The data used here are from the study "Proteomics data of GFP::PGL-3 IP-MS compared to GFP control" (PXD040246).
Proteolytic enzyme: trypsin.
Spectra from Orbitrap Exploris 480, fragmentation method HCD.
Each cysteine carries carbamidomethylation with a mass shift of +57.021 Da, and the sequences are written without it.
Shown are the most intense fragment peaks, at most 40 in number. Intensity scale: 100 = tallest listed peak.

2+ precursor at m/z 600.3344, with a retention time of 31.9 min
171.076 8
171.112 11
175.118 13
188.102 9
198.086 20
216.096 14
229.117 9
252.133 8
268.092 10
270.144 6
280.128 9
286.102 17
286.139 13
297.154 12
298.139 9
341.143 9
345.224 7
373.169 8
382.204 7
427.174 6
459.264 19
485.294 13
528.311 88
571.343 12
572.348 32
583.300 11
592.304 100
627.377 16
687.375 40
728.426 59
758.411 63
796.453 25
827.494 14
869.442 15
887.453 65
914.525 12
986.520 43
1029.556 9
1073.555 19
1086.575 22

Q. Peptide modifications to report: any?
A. The answer is no.

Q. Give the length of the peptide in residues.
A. Residue count: 13.

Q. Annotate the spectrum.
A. 171.112 (b2+), 286.139 (b3+), 373.169 (b4+), 382.204 (internal PGGGL), 528.311 (y6+), 627.377 (y7+), 728.426 (y8+), 827.494 (y9+), 914.525 (y10+), 1029.556 (y11+), 1086.575 (y12+)

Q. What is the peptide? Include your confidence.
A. IGDSVTVPGGGLK
Chance of being right: 99%

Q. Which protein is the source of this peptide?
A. Cullin-3 (cul-3, Q17391), residues 305 to 317.